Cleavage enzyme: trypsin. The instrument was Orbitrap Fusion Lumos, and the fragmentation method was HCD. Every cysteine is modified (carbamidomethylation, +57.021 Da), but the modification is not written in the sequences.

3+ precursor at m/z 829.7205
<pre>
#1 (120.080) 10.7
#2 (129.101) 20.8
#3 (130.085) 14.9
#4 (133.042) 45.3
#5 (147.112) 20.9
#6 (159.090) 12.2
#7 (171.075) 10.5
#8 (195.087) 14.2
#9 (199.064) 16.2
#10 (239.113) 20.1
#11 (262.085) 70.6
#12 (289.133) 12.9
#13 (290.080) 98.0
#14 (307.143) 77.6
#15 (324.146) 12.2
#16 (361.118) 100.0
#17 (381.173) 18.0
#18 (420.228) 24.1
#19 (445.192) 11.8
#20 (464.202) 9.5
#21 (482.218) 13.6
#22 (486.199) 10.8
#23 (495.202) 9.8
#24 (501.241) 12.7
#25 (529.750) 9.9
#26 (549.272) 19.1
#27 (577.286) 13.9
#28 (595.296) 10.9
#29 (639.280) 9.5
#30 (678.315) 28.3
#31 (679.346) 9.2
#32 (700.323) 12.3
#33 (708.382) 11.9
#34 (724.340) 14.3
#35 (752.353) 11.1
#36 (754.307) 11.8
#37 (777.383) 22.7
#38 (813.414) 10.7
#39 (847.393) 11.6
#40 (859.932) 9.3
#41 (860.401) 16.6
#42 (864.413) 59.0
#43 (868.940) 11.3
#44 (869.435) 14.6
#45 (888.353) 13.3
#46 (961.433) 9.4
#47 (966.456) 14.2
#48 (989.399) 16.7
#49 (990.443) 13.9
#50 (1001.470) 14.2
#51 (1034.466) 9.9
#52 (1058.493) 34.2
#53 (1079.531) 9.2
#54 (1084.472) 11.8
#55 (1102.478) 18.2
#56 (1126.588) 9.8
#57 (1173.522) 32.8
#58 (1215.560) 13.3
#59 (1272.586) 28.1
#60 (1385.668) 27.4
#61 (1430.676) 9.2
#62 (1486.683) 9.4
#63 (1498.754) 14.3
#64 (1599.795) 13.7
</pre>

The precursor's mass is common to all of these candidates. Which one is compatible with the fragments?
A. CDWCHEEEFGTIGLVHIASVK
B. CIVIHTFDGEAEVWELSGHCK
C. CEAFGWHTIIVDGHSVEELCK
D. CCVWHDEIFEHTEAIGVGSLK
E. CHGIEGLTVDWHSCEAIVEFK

C: CEAFGWHTIIVDGHSVEELCK.

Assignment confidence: 99%
Fragment annotation:
b3	361.118
b2	290.080
y2	307.143
a2	262.085
y7	864.413
a1	133.042
y9	1058.493
y10	1173.522
y5	678.315
y11	1272.586
y12	1385.668
y3	420.228
y6	777.383
y1	147.112
y1-H2O	129.101
int. HT	239.113
y4	549.272
b9	1102.478
b8	989.399
y1-NH3	130.085
y15²⁺+i	869.435
y13	1498.754
y8	1001.470
int. GH	195.087
y14	1599.795
int. GWHT	482.218
b7	888.353
b10	1215.560
y2-H2O	289.133
y8²⁺	501.241
imm. W	159.090
int. WH	324.146
b9-H2O	1084.472
int. SVEE	445.192
y7-NH3	847.393
y15²⁺	868.940
b8-H2O²⁺	486.199
imm. F	120.080
y9²⁺	529.750
b18²⁺	1034.466
b8²⁺	495.202
b13	1486.683
y15-H2O²⁺	859.932